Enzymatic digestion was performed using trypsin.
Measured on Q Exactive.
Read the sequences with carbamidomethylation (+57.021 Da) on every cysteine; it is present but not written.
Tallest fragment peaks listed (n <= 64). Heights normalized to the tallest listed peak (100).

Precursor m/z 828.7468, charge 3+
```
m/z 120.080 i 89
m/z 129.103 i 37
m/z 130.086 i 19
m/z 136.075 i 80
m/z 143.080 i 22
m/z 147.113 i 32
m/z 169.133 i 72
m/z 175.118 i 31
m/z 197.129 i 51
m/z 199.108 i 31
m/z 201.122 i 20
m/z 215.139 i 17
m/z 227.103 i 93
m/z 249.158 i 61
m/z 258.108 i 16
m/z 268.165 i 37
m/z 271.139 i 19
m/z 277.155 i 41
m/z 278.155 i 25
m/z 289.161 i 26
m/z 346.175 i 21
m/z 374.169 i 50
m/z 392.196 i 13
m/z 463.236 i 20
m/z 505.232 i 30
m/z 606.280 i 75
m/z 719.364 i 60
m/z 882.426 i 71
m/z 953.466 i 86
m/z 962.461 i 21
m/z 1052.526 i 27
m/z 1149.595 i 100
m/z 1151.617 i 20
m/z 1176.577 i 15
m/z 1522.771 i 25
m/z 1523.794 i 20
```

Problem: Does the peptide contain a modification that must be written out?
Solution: Modifications to report: none.

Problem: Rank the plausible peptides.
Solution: YILSDSSPVPEFPVAYLTSENR - 0.99

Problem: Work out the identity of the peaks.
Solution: 175.118 -> y1, 289.161 -> y2, 505.232 -> y4, 606.280 -> y5, 719.364 -> y6, 882.426 -> y7, 953.466 -> y8, 1052.526 -> y9, 1149.595 -> y10, 1522.771 -> y13, 277.155 -> b2, 962.461 -> b9, 249.158 -> a2, 169.133 -> int PV-CO, 197.129 -> int PV, 199.108 -> int PE-CO, 201.122 -> int LS, 215.139 -> int LT, 227.103 -> int PE, 268.165 -> int PVA, 374.169 -> int PEF, 120.080 -> imm F, 136.075 -> imm Y

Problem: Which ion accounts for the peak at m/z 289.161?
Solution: That peak, m/z 289.161, is y2: the last 2 residues (NR), charge 1+.